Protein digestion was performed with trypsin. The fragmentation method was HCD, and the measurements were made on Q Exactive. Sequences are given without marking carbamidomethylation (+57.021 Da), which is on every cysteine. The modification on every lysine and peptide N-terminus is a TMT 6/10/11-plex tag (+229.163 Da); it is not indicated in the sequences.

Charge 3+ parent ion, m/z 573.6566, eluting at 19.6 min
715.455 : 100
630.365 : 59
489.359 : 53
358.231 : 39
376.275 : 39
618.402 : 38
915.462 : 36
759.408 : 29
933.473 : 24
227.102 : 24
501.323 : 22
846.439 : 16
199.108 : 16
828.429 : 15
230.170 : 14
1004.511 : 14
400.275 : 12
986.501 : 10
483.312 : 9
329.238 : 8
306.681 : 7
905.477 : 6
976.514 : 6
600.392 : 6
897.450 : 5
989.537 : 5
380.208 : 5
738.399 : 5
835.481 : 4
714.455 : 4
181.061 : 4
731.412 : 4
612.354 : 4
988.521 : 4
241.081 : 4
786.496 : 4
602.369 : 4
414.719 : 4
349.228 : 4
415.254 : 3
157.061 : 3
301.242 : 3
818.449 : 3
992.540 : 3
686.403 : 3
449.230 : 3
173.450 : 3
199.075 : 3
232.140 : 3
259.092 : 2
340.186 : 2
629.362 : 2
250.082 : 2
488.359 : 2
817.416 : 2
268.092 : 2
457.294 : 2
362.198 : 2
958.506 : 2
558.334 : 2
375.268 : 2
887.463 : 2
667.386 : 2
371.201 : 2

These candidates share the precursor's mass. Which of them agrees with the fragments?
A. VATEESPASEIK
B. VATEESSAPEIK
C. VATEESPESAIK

B fits best.

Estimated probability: 99%
Peak identities: 199.108 internal PE-CO, 227.102 internal PE, 230.170 intact tag, 241.081 internal EE-H2O, 259.092 internal EE, 301.242 a_1, 329.238 b_1, 340.186 internal PEI, 349.228 y_4-H2O^2+, 358.231 y_4^2+, 376.275 y_1, 400.275 b_2, 483.312 b_3-H2O, 489.359 y_2, 501.323 b_3, 600.392 y_3-H2O, 602.369 a_4, 612.354 b_4-H2O, 618.402 y_3, 630.365 b_4, 715.455 y_4, 731.412 a_5, 759.408 b_5, 786.496 y_5, 818.449 a_6, 828.429 b_6-H2O, 846.439 b_6, 905.477 a_7, 915.462 b_7-H2O, 933.473 b_7, 976.514 a_8, 986.501 b_8-H2O, 1004.511 b_8